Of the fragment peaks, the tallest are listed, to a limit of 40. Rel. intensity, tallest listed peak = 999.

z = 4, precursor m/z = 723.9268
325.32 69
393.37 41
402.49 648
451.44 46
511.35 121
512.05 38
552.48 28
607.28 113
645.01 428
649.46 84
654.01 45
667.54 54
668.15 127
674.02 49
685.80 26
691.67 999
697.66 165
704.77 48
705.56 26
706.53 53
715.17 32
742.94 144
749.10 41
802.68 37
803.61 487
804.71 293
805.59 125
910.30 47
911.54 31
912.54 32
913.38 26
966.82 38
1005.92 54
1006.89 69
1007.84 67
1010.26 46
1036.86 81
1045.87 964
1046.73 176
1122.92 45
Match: [+304.2071]-GQVK[+304.2071]PSTSSQPILSAPGPTK[+304.2071] [0.99]
Modifications: a TMTpro tag on the N-terminus, a TMTpro tag on K4 and a TMTpro tag on K20
Molecular formula: C110[13C]21H221N27[15N]6O38
Calculated mass: 2891.6902 Da
Error: -4.2 ppm
Backbone bonds with an ion: 11 of 19
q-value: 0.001
Protein's organism: Homo sapiens
Order not fixed by the main ion series: G1-K4, P5-T7, S9-I12
Matched peaks:
325.32 69 y(3)^2+
393.37 41 ?
402.49 648 y(5)^2+
451.44 46 y(1)
511.35 121 b(4)^2+
512.05 38 ?
552.48 28 y(2)
607.28 113 ?
645.01 428 ?
649.46 84 y(3)
654.01 45 b(7)^2+
667.54 54 ?
668.15 127 ?
674.02 49 ?
685.80 26 ?
691.67 999 ?
697.66 165 b(8)^2+
704.77 48 ?
705.56 26 ?
706.53 53 y(4)
715.17 32 ?
742.94 144 ?
749.10 41 ?
802.68 37 ?
803.61 487 y(5)
804.71 293 y(5) iso1
805.59 125 ?
910.30 47 b(12)^2+
911.54 31 ?
912.54 32 ?
913.38 26 ?
966.82 38 b(13)^2+
1005.92 54 ?
1006.89 69 ?
1007.84 67 ?
1010.26 46 b(14)^2+
1036.86 81 b(15)-18^2+
1045.87 964 b(15)^2+
1046.73 176 ?
1122.92 45 b(17)^2+

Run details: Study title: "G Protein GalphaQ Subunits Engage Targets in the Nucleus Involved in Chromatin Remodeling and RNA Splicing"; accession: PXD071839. organism=Homo sapiens. Experimental condition: strain: HEK293A; material: cells; extract: streptavidin pulldown of biotinylated proteins; multiplexed conditions: Galphaq(Q209L)-TurboID, Galphaq(wild type)-TurboID, TurboID-CaaX control. Enzyme used for proteolysis: trypsin. Instrument: Orbitrap Fusion, CID. Fragment tolerance: 0.5 m/z.